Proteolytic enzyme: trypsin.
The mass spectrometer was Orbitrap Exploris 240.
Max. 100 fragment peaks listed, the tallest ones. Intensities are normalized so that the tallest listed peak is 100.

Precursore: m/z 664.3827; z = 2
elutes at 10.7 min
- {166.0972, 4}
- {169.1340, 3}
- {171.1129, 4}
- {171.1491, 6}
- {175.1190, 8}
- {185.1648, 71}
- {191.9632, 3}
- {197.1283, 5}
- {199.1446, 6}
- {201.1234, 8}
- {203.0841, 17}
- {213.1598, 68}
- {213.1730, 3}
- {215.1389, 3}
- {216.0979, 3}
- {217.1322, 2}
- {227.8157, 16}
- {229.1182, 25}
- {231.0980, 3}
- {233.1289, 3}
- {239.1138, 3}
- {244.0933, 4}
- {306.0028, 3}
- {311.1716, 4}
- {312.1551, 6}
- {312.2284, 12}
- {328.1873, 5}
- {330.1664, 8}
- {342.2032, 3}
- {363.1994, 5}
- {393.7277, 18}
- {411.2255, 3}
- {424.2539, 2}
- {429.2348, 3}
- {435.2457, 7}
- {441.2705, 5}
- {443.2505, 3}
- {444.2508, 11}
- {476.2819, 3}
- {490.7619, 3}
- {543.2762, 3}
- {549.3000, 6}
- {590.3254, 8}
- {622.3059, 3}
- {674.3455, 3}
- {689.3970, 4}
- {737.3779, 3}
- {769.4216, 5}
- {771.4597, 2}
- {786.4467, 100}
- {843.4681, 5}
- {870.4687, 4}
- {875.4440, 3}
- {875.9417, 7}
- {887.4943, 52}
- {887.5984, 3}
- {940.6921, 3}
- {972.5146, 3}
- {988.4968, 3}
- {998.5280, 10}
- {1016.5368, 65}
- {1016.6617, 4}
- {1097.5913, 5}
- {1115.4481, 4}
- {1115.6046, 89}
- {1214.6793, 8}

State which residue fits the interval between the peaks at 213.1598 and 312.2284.
Spacing 99.0686 -> valine (V), residue mass 99.0684.

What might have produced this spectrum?
IVVETPVNLTSR
Estimated confidence: very high

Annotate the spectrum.
y1 (175.1190), y3 (363.1994), y4 (476.2819), y5 (590.3254), y6 (689.3970), y7 (786.4467), y7 2+ (393.7277), y8 (887.4943), y8 2+ (444.2508), y9 (1016.5368), y10 (1115.6046), y11 (1214.6793), b2 (213.1598), b3 (312.2284), b4 (441.2705), y7-NH3 (769.4216), y8-NH3 (870.4687), y8-H2O 2+ (435.2457), y9-H2O (998.5280), y10-H2O (1097.5913), y10-H2O 2+ (549.3000), a2 (185.1648), int PV-CO (169.1340), int VV-CO (171.1491), int PV (197.1283), int VV (199.1446), int VE-CO (201.1234), int LT (215.1389), int VE (229.1182), int ET (231.0980), int PVN (311.1716), int VET-H2O (312.1551), int VVE (328.1873), int VET (330.1664), int PVNL (424.2539), int VVET (429.2348)

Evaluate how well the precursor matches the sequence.
Theoretical m/z 664.3826; mass error +0.1 ppm.

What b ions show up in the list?
b2, b3 and b4.

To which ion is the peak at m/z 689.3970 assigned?
What appears at m/z 689.3970 is y6, namely the last 6 residues (VNLTSR), charge 1+.